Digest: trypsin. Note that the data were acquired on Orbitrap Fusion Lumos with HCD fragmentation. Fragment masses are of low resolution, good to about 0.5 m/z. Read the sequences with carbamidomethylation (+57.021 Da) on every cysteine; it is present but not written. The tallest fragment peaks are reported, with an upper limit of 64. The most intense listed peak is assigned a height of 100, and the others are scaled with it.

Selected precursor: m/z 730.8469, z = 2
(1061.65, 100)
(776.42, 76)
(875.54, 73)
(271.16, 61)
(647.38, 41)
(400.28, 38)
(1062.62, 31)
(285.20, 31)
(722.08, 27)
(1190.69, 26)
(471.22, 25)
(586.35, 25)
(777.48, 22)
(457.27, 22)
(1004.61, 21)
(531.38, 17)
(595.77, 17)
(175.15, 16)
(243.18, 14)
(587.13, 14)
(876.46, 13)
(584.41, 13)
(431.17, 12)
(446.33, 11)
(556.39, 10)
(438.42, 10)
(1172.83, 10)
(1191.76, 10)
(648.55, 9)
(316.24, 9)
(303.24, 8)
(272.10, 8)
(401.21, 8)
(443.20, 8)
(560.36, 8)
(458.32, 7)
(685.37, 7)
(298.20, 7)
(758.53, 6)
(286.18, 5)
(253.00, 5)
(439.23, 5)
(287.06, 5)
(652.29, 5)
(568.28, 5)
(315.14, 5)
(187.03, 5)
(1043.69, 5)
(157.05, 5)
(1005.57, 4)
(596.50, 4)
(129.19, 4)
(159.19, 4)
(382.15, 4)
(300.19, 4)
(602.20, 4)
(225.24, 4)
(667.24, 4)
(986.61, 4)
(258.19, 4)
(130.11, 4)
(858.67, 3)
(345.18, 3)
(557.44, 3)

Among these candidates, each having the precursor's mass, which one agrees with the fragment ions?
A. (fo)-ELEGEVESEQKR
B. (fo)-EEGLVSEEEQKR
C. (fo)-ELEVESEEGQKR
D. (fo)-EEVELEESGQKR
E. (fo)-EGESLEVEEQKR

(fo)-ELEGEVESEQKR, labeled A. For the b and y ions, the match counts are 19 for A, 9 for B, 10 for C, 5 for D and 5 for E.

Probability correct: 0.85
Ions assigned: {"175.15": "y1+", "243.18": "a2+", "271.16": "b2+", "285.20": "y2-H2O+", "303.24": "y2+", "382.15": "b3-H2O+", "400.28": "b3+", "401.21": "b3+ iso1", "438.42": "y7++", "457.27": "b4+", "458.32": "b4+ iso1", "531.38": "y9++", "560.36": "y4+", "568.28": "b5-H2O+", "586.35": "b5+", "595.77": "y10++", "647.38": "y5+", "648.55": "y5+ iso1", "685.37": "b6+", "722.08": "prec-H2O++", "758.53": "y6-H2O+", "776.42": "y6+", "777.48": "y6+ iso1", "875.54": "y7+", "876.46": "y7+ iso1", "986.61": "y8-H2O+", "1004.61": "y8+", "1005.57": "y8+ iso1", "1043.69": "y9-H2O+", "1061.65": "y9+", "1062.62": "y9+ iso1", "1190.69": "y10+", "1191.76": "y10+ iso1"}